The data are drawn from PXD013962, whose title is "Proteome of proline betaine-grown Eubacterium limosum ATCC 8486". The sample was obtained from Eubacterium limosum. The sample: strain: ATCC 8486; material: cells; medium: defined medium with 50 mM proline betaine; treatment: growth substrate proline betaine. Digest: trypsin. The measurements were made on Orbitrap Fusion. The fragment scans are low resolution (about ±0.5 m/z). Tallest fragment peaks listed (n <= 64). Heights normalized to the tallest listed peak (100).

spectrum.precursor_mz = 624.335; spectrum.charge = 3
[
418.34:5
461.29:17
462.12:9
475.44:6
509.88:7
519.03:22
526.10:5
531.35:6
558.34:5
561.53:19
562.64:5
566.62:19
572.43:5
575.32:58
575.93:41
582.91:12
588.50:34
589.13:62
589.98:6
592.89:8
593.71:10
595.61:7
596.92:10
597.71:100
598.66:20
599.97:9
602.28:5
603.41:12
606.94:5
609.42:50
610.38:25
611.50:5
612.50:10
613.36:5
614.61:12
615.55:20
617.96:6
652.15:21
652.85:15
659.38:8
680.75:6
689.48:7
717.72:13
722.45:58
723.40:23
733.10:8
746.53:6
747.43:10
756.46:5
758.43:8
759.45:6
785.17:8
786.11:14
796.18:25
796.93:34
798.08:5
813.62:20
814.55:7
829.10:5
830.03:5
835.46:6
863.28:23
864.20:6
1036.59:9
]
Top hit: VLAHLSGDENLIDTFVK
Probability: 0.99
Modified residues: none | Calculated monoisotopic mass: 1869.9836 Da | Matched intensity: 45% | Protein match: DNA polymerase I (polA, A0ABT5UP84) | Protein positions: 670-686 | Species: Eubacterium limosum | Order not fixed by the main ion series: V1-L2, A3-G7, D8-E9, T14-F15
Annotated peaks:
- y10++, 597.71
- b11++, 575.32
- y6, 722.45
- y5, 609.42
- y10-H2O++, 588.50
- y5 isotope, 610.38
- b16++, 863.28
- y6 isotope, 723.40
- b10++, 519.03
- b15++, 813.62
- b6-H2O, 603.41
- b10, 1036.59
- b13++, 689.48
- y7, 835.46
- y8++, 475.44
- y15++, 830.03